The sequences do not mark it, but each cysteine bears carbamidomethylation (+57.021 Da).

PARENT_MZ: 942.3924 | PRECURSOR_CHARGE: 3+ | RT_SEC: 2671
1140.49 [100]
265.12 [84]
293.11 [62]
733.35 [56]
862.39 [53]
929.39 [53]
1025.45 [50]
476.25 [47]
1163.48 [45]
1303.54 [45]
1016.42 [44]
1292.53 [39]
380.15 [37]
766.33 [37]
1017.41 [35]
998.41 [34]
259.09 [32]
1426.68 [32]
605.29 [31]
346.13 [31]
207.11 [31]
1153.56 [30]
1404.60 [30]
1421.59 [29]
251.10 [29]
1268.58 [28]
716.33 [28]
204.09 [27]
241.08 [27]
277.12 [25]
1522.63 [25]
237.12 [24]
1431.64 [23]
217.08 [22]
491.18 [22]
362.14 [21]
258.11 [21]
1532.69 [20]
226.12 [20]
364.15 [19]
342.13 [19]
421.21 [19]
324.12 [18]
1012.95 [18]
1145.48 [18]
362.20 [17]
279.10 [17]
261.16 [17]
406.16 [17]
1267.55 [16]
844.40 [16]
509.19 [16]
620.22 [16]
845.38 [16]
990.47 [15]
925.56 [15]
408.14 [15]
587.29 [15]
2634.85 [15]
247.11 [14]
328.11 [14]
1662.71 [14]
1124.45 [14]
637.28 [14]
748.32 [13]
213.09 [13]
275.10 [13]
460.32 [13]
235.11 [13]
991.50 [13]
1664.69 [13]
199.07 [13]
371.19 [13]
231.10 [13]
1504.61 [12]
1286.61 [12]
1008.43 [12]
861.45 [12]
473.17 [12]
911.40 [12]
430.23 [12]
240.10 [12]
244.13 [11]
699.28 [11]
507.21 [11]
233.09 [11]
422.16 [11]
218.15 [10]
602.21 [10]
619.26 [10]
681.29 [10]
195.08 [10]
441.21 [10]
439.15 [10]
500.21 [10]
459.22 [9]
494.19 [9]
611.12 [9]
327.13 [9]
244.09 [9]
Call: KYESEEYSFEETYDYEQENTNK
ID confidence: 99%
Modified residues: none | Molecular formula: C123H169N27O50 | Error: +1.5 ppm | Share of listed intensity explained: 72% | Backbone bonds with an ion: 17 of 21 | Residues whose order the peaks leave open: K1-E3, S4-E5, N21-K22
Assignments: {"261.16": "y2", "362.20": "y3", "476.25": "y4", "605.29": "y5", "733.35": "y6", "862.39": "y7", "1025.45": "y8", "1140.49": "y9", "1303.54": "y10", "1404.60": "y11", "1662.71": "y13", "421.21": "b3", "637.28": "b5", "766.33": "b6", "929.39": "b7", "1016.42": "b8", "1163.48": "b9", "1292.53": "b10", "1421.59": "b11", "1522.63": "b12", "244.13": "y2-17", "459.22": "y4-17", "587.29": "y5-18", "716.33": "y6-17", "845.38": "y7-17", "1008.43": "y8-17", "619.26": "b5-18", "748.32": "b6-18", "998.41": "b8-18", "1145.48": "b9-18", "1504.61": "b12-18", "199.07": "ES-18 internal", "207.11": "SF-28 internal", "213.09": "ET-18 internal", "217.08": "ES internal", "231.10": "ET internal", "233.09": "YS-18 internal", "235.11": "SF internal", "237.12": "TY-28 internal", "240.10": "EQ-18 internal", "241.08": "EE-18 internal", "244.09": "EN internal", "247.11": "TY-18 internal", "251.10": "YS internal", "258.11": "EQ internal", "259.09": "EE internal", "265.12": "TY internal", "275.10": "YE-18 internal", "277.12": "FE internal", "279.10": "YD internal", "293.11": "YE internal", "328.11": "ESE-18 internal", "346.13": "ESE internal", "362.14": "YES-18 internal", "364.15": "SFE internal", "380.15": "YES internal", "406.16": "FEE internal", "408.14": "DYE internal", "422.16": "EEY internal", "507.21": "FEET internal"}

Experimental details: Enzyme used for proteolysis: trypsin. Spectra were acquired by HCD fragmentation.